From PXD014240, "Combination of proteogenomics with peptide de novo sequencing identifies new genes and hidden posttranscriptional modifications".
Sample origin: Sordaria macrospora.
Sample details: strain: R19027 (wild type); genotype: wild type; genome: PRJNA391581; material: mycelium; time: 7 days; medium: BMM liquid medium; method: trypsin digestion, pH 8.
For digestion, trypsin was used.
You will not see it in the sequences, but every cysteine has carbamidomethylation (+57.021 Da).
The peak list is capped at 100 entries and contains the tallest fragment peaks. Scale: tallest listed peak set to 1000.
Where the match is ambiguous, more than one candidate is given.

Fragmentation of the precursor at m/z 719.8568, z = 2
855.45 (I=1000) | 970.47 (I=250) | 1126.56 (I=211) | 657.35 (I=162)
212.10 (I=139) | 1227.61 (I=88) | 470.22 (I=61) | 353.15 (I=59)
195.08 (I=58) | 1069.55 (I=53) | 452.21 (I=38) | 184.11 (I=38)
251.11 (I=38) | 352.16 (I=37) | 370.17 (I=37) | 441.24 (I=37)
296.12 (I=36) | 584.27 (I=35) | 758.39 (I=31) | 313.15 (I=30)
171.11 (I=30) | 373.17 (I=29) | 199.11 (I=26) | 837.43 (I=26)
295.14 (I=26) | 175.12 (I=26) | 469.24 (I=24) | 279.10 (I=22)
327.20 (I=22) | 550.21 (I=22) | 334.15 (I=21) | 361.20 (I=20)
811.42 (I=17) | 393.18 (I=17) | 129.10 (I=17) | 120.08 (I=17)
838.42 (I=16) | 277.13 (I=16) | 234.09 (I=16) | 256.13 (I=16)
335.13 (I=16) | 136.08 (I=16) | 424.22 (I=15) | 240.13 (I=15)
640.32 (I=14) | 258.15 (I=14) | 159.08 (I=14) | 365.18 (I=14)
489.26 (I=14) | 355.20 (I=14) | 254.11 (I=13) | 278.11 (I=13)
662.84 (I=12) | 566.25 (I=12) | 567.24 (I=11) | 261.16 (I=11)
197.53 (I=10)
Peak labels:
mz,ion
159.08,TG internal
171.11,PT-CO internal
175.12,y(1)+
184.11,a(2)+
195.08,b(2)-NH3+
199.11,PT internal
212.10,b(2)+
240.13,TGV-H2O internal
256.13,PTG internal
258.15,TGV internal
295.14,b(3)-H2O+
296.12,b(3)-NH3+
313.15,b(3)+
352.16,b(4)-H2O+
353.15,b(4)-NH3+
355.20,PTGV internal
361.20,y(2)+
370.17,b(4)+
373.17,TGVD internal
441.24,a(5)+
452.21,b(5)-NH3+
469.24,b(5)+
470.22,PTGVD internal
489.26,y(3)+
566.25,b(6)-H2O+
567.24,b(6)-NH3+
584.27,b(6)+
640.32,y(5)-NH3+
657.35,y(5)+
662.84,y(12)++
758.39,y(6)+
837.43,y(7)-H2O+
838.42,y(7)-NH3+
855.45,y(7)+
970.47,y(8)+
1069.55,y(9)+
1126.56,y(10)+
1227.61,y(11)+
Shortlist:
* NPTGVDPTPAQWR - 0.99
Formula: C63H95N19O20; Monoisotopic mass: 1437.7001 Da; Mass error: -0.7 ppm; Cleavages seen: 11 of 12; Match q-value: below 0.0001; Species: Sordaria macrospora; Precursor neutral mass: 1437.699 Da; Residues whose order the peaks leave open: P9-A10